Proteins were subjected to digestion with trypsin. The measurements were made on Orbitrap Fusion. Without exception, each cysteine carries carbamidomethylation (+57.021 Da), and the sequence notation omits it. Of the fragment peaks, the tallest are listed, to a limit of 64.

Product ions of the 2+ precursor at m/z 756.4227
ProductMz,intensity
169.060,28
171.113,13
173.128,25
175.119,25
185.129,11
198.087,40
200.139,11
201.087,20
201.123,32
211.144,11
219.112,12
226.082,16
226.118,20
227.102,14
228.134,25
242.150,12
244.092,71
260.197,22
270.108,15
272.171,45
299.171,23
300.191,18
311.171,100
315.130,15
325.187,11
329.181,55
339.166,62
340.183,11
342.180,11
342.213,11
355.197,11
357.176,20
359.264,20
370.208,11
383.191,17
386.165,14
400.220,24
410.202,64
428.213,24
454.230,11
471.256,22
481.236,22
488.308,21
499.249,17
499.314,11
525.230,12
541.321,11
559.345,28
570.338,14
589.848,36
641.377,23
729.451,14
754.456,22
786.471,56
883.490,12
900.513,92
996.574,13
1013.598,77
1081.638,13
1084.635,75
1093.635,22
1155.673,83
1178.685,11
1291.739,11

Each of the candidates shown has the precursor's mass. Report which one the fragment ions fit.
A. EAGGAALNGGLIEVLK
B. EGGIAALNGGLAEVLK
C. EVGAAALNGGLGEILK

Choice B, EGGIAALNGGLAEVLK.

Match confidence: very high
Fragment matches:
ion	m/z
b2-18	169.060
internal GI	171.113
internal IA	185.129
internal LN-28	200.139
internal AE	201.087
b3-18	226.082
internal LN	228.134
internal GIA	242.150
b3	244.092
y2	260.197
internal ALN	299.171
a4	329.181
b4-18	339.166
b4	357.176
y3	359.264
internal AALN	370.208
a5	400.220
b5-18	410.202
b5	428.213
a6	471.256
b6-18	481.236
y4	488.308
b6	499.249
y5	559.345
y7	729.451
y8	786.471
y9-17	883.490
y9	900.513
y10-17	996.574
y10	1013.598
y11	1084.635
y12	1155.673